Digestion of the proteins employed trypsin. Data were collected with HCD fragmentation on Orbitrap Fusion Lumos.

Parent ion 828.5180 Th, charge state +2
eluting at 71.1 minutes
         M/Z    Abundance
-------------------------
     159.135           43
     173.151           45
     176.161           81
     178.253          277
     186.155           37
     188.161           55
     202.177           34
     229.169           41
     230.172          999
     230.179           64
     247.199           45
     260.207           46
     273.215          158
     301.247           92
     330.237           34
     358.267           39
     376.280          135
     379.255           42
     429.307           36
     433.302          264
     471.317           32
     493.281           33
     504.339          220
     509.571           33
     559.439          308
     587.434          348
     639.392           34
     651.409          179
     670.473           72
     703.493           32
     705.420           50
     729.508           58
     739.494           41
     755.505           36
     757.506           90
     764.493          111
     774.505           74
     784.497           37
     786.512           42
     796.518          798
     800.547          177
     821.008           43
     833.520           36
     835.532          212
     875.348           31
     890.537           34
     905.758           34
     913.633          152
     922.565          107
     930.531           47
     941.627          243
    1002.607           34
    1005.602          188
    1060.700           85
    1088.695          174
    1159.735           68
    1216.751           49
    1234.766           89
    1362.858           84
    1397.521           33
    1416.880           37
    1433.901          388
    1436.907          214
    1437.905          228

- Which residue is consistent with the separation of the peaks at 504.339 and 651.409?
  The step is 147.070; phenylalanine (F) has residue mass 147.068 and matches it.

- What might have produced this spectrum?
  1. (tmt)-K(tmt)M(ox)SALFAGK(tmt) (0.99)

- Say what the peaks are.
  whole tag at 230.172 | y1-H2O at 358.267 | y1 at 376.280 | y2 at 433.302 | y3 at 504.339 | a1 at 559.439 | b1 at 587.434 | y4 at 651.409 | b2-CH4SO at 670.473 | b3-CH4SO at 757.506 | y5 at 764.493 | p-CH4SO^2 at 796.518 | y6 at 835.532 | y7 at 922.565 | b5-CH4SO at 941.627 | y8-CH4SO at 1005.602 | b6-CH4SO at 1088.695 | b7-CH4SO at 1159.735 | b8-CH4SO at 1216.751